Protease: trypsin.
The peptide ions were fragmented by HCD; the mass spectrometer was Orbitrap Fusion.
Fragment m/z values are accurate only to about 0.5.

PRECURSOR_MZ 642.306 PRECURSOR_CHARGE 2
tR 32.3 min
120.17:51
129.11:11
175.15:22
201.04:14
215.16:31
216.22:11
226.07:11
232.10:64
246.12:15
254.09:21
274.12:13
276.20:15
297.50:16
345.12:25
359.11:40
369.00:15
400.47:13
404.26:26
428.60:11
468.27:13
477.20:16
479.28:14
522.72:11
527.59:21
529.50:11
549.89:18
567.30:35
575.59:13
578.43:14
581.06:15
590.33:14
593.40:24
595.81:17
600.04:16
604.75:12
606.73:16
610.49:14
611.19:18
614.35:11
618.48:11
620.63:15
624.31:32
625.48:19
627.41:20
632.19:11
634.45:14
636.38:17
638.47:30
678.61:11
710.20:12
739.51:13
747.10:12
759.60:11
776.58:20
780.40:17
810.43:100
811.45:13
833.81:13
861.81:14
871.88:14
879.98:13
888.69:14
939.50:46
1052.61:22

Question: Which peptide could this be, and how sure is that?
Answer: AC(cam)LEATAYQTR
Match probability: 99%

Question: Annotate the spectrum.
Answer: 175.15 (y1+), 276.20 (y2+), 404.26 (y3+), 567.30 (y4+), 638.47 (y5+), 739.51 (y6+), 810.43 (y7+), 939.50 (y8+), 1052.61 (y9+), 232.10 (b2+), 345.12 (b3+), 811.45 (y7+ iso1)

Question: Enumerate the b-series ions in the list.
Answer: b2 and b3.